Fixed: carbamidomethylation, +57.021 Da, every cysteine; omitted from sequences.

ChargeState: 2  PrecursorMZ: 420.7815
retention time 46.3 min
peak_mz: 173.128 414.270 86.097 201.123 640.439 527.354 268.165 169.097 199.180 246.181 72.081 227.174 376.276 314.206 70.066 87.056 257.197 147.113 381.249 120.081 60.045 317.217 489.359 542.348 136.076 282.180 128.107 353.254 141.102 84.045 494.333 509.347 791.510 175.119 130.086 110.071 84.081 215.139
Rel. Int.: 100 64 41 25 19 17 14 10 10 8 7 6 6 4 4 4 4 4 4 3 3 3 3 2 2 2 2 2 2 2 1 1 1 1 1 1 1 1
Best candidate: SLIIPAVK 0.99
Mods: none
Formula: C40H73N9O10
Precursor error: +0.5 ppm
Intensity explained: 90%
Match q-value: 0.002
Protein: Phosphopantothenate-cysteine ligase (SMACR_05243, A0A8S8ZTD0)
Neutral mass: 839.548 Da
Termini: one end was not made by the enzyme
Order not shown by the fragments: S1-L2
Peak annotations: 60.045: a1; 70.066: immonium P; 72.081: immonium V; 84.081: immonium K-NH3; 86.097: immonium L/I; 130.086: y1-NH3; 141.102: int. PA-CO; 147.113: y1; 169.097: int. PA; 173.128: a2; 199.180: int. LI-CO; 201.123: b2; 227.174: int. LI; 246.181: y2; 268.165: int. PAV; 282.180: int. IPA; 314.206: b3; 317.217: y3; 381.249: int. IPAV; 414.270: y4; 527.354: y5; 640.439: y6

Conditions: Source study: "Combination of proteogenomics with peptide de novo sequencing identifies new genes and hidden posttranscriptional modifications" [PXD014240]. Derived from Sordaria macrospora. Sample conditions: strain: R19027 (wild type); genotype: wild type; genome: PRJNA391581; material: mycelium; time: 7 days; medium: BMM liquid medium; method: trypsin digestion, pH 8. The sample was digested using trypsin.